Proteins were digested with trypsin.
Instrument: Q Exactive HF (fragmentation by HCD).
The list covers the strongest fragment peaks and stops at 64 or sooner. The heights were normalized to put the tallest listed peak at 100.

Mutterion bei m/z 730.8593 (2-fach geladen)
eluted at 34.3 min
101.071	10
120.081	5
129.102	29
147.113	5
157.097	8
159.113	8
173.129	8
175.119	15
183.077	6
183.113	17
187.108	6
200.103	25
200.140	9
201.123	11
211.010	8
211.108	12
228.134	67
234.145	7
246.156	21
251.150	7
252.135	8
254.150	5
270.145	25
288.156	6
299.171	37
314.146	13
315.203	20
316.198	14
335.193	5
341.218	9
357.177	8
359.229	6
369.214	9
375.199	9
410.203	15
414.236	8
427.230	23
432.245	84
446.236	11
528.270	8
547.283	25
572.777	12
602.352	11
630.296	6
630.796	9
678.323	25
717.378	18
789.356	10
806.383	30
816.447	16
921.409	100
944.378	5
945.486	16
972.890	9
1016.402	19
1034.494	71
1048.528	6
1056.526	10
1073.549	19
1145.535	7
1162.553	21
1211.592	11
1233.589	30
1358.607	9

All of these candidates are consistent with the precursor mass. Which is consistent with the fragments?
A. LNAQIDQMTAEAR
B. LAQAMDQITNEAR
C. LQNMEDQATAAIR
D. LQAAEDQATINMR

Result: A, LNAQIDQMTAEAR.

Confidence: 0.99
Annotation:
175.119: y1
246.156: y2
375.199: y3
446.236: y4
547.283: y5
678.323: y6
806.383: y7
921.409: y8
1034.494: y9
1162.553: y10
1233.589: y11
228.134: b2
299.171: b3
427.230: b4
789.356: y7-NH3
1145.535: y10-NH3
572.777: y10-H2O^2
211.108: b2-NH3
410.203: b4-NH3
200.140: a2
200.103: int. AQ
314.146: int. NAQ
357.177: int. QID
101.071: immonium Q
Likely co-fragmented peptide: LSSVQEVDGIPTSK [z=2] - y1 147.113, b2 201.123, y2 234.145, b3 288.156, y3 335.193, y4 432.245, y6 602.352, y7 717.378, y8 816.447, y9 945.486, y10 1073.549